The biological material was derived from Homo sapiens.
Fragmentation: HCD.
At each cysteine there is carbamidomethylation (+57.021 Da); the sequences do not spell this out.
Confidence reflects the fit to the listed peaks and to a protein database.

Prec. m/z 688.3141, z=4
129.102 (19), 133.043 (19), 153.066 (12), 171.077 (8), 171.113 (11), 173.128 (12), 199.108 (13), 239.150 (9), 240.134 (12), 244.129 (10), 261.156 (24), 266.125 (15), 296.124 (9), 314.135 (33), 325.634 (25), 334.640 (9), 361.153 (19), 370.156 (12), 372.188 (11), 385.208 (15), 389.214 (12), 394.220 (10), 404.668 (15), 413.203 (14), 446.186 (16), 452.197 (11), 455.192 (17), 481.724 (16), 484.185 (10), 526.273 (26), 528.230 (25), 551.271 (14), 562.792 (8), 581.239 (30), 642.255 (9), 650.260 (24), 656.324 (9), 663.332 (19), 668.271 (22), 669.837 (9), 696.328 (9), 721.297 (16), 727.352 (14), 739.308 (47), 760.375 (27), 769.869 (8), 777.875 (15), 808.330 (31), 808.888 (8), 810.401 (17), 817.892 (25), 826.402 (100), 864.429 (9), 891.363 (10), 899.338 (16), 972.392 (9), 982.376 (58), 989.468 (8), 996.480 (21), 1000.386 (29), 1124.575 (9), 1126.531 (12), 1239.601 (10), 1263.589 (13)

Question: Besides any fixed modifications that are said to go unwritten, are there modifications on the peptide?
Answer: None to report.

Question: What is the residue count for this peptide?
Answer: Residues: 23.

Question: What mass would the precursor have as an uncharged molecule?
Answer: Neutral mass: 2749.227 Da; formula: (m/z − 1.00728) × 4.

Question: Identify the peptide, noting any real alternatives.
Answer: PPPCESACTVPTDVDKWFHHQKN
P(correct): 0.99
Not ruled out: nothing close

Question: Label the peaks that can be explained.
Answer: 826.402 y13++, 982.376 b9-H2O, 739.308 b7, 314.135 internal PTD, 581.239 b5, 1000.386 b9, 526.273 y4, 528.230 internal PTDVD, 817.892 y13-NH3++, 650.260 b6-H2O, 261.156 y2, 668.271 b6, 996.480 y7, 133.043 imm C(cam), 663.332 y5, 361.153 internal CTV, 810.401 y6, 899.338 b8, 721.297 b7-H2O, 266.125 internal HQ, 777.875 y12++, 551.271 y13+++, 727.352 y11++, 413.203 internal VPTD, 199.108 internal PT, 389.214 y3, 452.197 b4, 372.188 y3-NH3, 171.113 internal PT-CO, 394.220 internal HQK, 1239.601 y9, 484.185 internal PPCE, 244.129 y2-NH3, 656.324 internal PTDVDK, 642.255 internal PPCESA, 1124.575 y8, 972.392 a9, 669.837 y10++, 296.124 internal PTD-H2O, 562.792 y8++